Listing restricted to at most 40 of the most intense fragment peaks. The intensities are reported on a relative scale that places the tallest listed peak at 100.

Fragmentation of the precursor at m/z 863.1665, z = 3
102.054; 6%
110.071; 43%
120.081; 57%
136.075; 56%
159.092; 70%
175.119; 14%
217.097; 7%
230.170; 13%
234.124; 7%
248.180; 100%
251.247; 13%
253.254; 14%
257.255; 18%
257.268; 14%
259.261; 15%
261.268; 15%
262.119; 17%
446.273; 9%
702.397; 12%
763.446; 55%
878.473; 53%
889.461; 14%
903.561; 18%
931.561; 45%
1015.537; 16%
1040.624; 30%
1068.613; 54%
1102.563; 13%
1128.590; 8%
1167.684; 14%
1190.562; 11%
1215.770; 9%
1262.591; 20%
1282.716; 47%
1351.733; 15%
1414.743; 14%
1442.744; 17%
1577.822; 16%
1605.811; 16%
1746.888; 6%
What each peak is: y1+ (175.12); cleaved tag (230.17); b7+ (1215.77); y11+ (1128.59); imm. E (102.05)
Match: (tmt)-SK(tmt)LDSILMLSSVNLPGGELR - 60% / other - 40%
Precursor neutral mass: 2586.478 Da

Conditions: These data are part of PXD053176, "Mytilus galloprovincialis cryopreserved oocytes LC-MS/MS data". Material from Mytilus galloprovincialis was analysed. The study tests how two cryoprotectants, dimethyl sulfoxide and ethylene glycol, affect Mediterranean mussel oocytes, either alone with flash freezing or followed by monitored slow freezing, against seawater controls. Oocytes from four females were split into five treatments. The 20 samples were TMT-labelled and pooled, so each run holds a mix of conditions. Sample conditions: material: oocytes; multiplexed conditions: seawater control, DMSO 1.5 M, ethylene glycol 1.5 M, each cryoprotectant with flash freezing or monitored slow freezing; fraction: 8. Enzyme used for proteolysis: trypsin. These spectra were measured on LTQ Orbitrap Elite.